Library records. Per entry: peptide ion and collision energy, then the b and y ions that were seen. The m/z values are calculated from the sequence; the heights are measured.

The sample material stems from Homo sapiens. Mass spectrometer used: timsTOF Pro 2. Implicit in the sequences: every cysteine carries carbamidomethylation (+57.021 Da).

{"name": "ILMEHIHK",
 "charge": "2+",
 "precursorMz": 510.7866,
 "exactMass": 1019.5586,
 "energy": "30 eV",
 "mass_to_charge": [284.172, 397.256, 534.315, 624.317, 663.357, 737.401, 794.398, 874.460, 907.482],
 "h": [38, 81, 90, 45, 100, 18, 93, 76, 63],
 "ion": ["y_2", "y_3", "y_4", "b_5", "y_5", "b_6", "y_6", "b_7", "y_7"]}

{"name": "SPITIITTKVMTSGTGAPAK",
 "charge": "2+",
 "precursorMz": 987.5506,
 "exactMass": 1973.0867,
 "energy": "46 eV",
 "mass_to_charge": [315.203, 399.224, 443.261, 512.308, 601.330, 625.392, 688.362, 726.440, 827.487, 920.451, 955.582, 1019.519, 1054.651, 1185.691, 1248.662, 1286.739, 1349.709, 1373.771, 1462.793, 1531.840, 1659.899, 1676.925],
 "h": [45, 73, 67, 100, 78, 95, 59, 62, 41, 95, 69, 43, 17, 7, 27, 19, 18, 10, 43, 29, 7, 46],
 "ion": ["y_3", "b_4", "y_5", "b_5", "y_7", "b_6", "y_8", "b_7", "b_8", "y_10", "b_9", "y_11", "b_10", "b_11", "y_13", "b_12", "y_14", "b_13", "y_15", "b_15", "b_17", "y_17"]}

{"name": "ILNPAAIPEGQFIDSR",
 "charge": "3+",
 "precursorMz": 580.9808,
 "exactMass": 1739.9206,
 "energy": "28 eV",
 "mass_to_charge": [262.151, 341.218, 377.178, 490.262, 509.308, 524.757, 580.345, 637.330, 693.429, 765.389, 822.410, 951.453, 976.546, 1048.506, 1104.605, 1161.590],
 "h": [20, 25, 20, 45, 30, 100, 29, 27, 14, 35, 24, 8, 18, 42, 18, 5],
 "ion": ["y_2", "b_3", "y_3", "y_4", "b_5", "y_9 2+", "b_6", "y_5", "b_7", "y_6", "y_7", "y_8", "b_10", "y_9", "b_11", "y_10"]}

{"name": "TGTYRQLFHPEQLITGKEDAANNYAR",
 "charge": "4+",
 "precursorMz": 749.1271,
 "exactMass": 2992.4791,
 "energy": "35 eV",
 "mass_to_charge": [246.156, 409.219, 484.253, 512.228, 523.262, 552.783, 576.276, 579.289, 601.309, 604.786, 637.305, 655.310, 665.831, 707.347, 708.342, 711.852, 729.860, 768.394, 779.379, 786.402, 820.431, 832.424, 842.944, 893.468, 894.406, 945.471, 967.500, 986.026, 1023.449, 1087.535, 1104.558, 1151.544, 1208.565, 1309.613],
 "h": [44, 47, 54, 81, 18, 83, 60, 40, 57, 54, 100, 61, 67, 33, 47, 37, 67, 55, 54, 43, 27, 53, 81, 28, 29, 70, 64, 51, 20, 43, 33, 28, 16, 16],
 "ion": ["y_2", "y_3", "b_8 2+", "y_9 2+", "y_4", "b_9 2+", "y_10 2+", "b_5", "b_10 2+", "y_11 2+", "y_5", "y_12 2+", "b_11 2+", "b_6", "y_6", "y_13 2+", "b_12 2+", "y_14 2+", "y_7", "b_13 2+", "b_7", "y_15 2+", "b_14 2+", "b_15 2+", "y_8", "y_17 2+", "b_8", "b_17 2+", "y_9", "y_19 2+", "b_9", "y_10", "y_11", "y_12"]}

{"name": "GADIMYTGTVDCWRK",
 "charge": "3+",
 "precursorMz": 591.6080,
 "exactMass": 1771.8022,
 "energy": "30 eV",
 "mass_to_charge": [244.093, 303.214, 357.177, 382.679, 482.737, 489.293, 511.248, 561.772, 643.303, 649.324, 651.281, 708.824, 764.351, 765.366, 822.879, 858.398, 863.419, 964.467, 1021.488, 1122.536, 1285.599],
 "h": [31, 33, 34, 32, 29, 19, 71, 100, 47, 50, 16, 46, 77, 23, 17, 30, 36, 19, 29, 29, 26],
 "ion": ["b_3", "y_2", "b_4", "y_5 2+", "y_7 2+", "y_3", "y_8 2+", "y_9 2+", "y_10 2+", "y_4", "b_6", "y_11 2+", "y_5", "y_12 2+", "y_13 2+", "y_14 2+", "y_6", "y_7", "y_8", "y_9", "y_10"]}

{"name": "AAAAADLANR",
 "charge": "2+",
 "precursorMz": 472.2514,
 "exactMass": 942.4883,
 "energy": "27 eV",
 "mass_to_charge": [214.119, 360.199, 473.283, 588.310, 659.347, 730.384, 769.384, 801.421, 872.458],
 "h": [51, 43, 100, 72, 30, 19, 56, 38, 27],
 "ion": ["b_3", "y_3", "y_4", "y_5", "y_6", "y_7", "b_9", "y_8", "y_9"]}

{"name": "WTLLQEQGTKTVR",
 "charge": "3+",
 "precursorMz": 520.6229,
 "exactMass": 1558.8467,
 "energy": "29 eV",
 "mass_to_charge": [274.187, 288.134, 375.235, 395.233, 459.754, 503.330, 514.302, 523.783, 580.325, 604.378, 636.867, 661.399, 687.391, 789.458, 918.500, 1046.559, 1057.531, 1159.643],
 "h": [25, 12, 33, 19, 30, 25, 15, 35, 41, 29, 32, 100, 17, 26, 33, 25, 17, 21],
 "ion": ["y_2", "b_2", "y_3", "y_7 2+", "y_8 2+", "y_4", "b_4", "y_9 2+", "y_10 2+", "y_5", "y_11 2+", "y_6", "y_12 2+", "y_7", "y_8", "y_9", "b_9", "y_10"]}

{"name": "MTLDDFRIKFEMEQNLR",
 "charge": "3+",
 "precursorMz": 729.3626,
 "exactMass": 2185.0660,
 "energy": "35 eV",
 "mass_to_charge": [233.095, 402.246, 461.206, 530.305, 533.753, 576.233, 597.800, 634.329, 654.342, 659.347, 698.850, 732.393, 790.388, 805.927, 828.892, 863.441, 919.430, 920.954, 977.496, 992.487, 1006.484, 1028.020, 1066.499, 1120.582, 1267.650, 1307.678],
 "h": [73, 25, 47, 41, 83, 16, 84, 68, 44, 30, 44, 85, 46, 61, 26, 73, 44, 100, 95, 33, 80, 75, 83, 32, 8, 19],
 "ion": ["b_2", "y_3", "b_4", "y_4", "y_8 2+", "b_5", "y_9 2+", "b_10 2+", "y_10 2+", "y_5", "b_11 2+", "y_11 2+", "y_6", "y_12 2+", "b_13 2+", "y_13 2+", "y_7", "y_14 2+", "y_15 2+", "b_8", "b_16 2+", "y_16 2+", "y_8", "b_9", "b_10", "y_10"]}

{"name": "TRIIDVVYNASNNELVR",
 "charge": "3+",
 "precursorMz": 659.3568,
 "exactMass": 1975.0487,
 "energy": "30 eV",
 "mass_to_charge": [274.187, 371.240, 387.271, 416.220, 451.738, 480.779, 516.314, 537.801, 573.319, 599.351, 630.357, 698.420, 744.400, 795.400, 797.488, 831.432, 902.469, 960.551, 1016.512, 1074.594, 1179.575],
 "h": [79, 55, 79, 88, 71, 45, 44, 57, 59, 78, 71, 82, 51, 50, 100, 59, 41, 58, 56, 19, 16],
 "ion": ["y_2", "b_3", "y_3", "y_7 2+", "y_8 2+", "b_8 2+", "y_4", "b_9 2+", "b_10 2+", "b_5", "y_5", "b_6", "y_6", "b_14 2+", "b_7", "y_7", "y_8", "b_8", "y_9", "b_9", "y_10"]}

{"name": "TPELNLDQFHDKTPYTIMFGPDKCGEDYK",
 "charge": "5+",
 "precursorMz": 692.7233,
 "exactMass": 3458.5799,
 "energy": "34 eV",
 "mass_to_charge": [310.176, 425.203, 441.234, 450.200, 556.240, 584.751, 611.267, 658.285, 719.852, 723.805, 771.298, 830.871, 899.393, 900.434, 911.447, 960.929, 1014.420, 1073.020, 1111.472, 1168.494, 1315.562, 1438.696],
 "h": [77, 76, 61, 100, 66, 49, 73, 62, 65, 90, 28, 57, 40, 53, 28, 55, 31, 54, 22, 95, 36, 28],
 "ion": ["y_2", "y_3", "b_4", "y_7 2+", "y_9 2+", "y_10 2+", "y_5", "y_11 2+", "b_12 2+", "y_12 2+", "y_6", "y_14 2+", "y_7", "b_15 2+", "b_8", "y_16 2+", "y_8", "b_18 2+", "y_9", "y_10", "y_11", "b_12"]}

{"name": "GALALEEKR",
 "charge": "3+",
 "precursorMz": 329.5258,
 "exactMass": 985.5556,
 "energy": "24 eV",
 "mass_to_charge": [303.214, 337.695, 373.214, 432.257, 561.299, 674.383, 684.356, 745.420],
 "h": [99, 37, 100, 45, 68, 30, 34, 61],
 "ion": ["y_2", "y_5 2+", "y_6 2+", "y_3", "y_4", "y_5", "b_7", "y_6"]}